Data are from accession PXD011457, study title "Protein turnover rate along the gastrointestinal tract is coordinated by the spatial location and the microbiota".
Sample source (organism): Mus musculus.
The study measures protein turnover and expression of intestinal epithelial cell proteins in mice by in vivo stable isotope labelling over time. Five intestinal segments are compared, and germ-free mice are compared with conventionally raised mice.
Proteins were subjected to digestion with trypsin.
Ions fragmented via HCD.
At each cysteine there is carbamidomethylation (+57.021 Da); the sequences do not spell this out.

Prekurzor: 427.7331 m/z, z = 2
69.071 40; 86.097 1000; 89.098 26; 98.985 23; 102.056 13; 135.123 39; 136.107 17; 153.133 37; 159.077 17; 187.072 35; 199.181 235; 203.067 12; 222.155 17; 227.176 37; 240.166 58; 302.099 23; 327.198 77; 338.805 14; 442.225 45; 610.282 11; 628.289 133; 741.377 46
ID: ILGEDSSK[+6.0201] (confidence 99%)
Modified residues: a heavy SILAC label on K8; Calculated mass: 853.4488 Da; Precursor error: +3.3 ppm; Observed mass: 853.452 Da
Interpreted peaks:
86.097: L/I immonium
102.056: E immonium
135.123: y1-H2O
136.107: y1-NH3
153.133: y1
159.077: int GE-CO
187.072: int GE
199.181: a2
203.067: int DS
222.155: y2-H2O
227.176: b2
240.166: y2
302.099: int GED
327.198: y3
442.225: y4
610.282: y6-H2O
628.289: y6
741.377: y7